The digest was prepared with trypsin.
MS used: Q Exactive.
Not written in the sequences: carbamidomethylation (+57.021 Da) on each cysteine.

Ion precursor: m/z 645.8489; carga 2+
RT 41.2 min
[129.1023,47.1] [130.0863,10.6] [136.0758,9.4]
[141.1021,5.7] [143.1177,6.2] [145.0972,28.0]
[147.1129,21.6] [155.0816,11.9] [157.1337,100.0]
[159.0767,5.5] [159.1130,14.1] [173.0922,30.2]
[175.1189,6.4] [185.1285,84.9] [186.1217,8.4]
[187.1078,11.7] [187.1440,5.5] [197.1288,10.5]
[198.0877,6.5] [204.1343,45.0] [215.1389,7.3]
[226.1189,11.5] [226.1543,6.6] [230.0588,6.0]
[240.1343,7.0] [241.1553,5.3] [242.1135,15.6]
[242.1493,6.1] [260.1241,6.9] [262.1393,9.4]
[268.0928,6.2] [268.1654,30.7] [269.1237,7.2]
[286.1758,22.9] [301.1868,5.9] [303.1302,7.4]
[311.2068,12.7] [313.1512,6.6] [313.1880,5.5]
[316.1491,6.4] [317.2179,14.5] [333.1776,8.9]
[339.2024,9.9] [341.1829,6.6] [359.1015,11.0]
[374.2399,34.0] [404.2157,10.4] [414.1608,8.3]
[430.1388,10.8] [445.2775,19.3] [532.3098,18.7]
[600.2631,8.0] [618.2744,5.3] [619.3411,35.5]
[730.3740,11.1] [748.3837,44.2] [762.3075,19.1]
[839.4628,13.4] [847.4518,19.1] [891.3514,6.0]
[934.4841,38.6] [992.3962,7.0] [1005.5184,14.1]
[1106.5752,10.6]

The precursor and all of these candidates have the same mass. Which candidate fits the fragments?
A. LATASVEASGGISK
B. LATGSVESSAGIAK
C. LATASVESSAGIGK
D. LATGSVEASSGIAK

Best fit: C

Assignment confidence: near certain, 99%
Ion assignments: y1-18 129.10, y1-17 130.09, int(AT-28) 145.10, y1 147.11, int(AT-18) 155.08, a2 157.13, int(AS) 159.08, int(AT) 173.09, b2 185.13, y2-18 186.12, y2-17 187.11, y2 204.13, int(TAS-18) 242.11, int(AGI) 242.15, int(TAS) 260.12, b3-18 268.17, b3 286.18, int(SSAG) 303.13, int(SVE) 316.15, y3 317.22, b4-18 339.20, y4 374.24, y5 445.28, y6 532.31, y7 619.34, y8-18 730.37, y8 748.38, y9 847.45, y10 934.48, y11 1005.52, y12 1106.58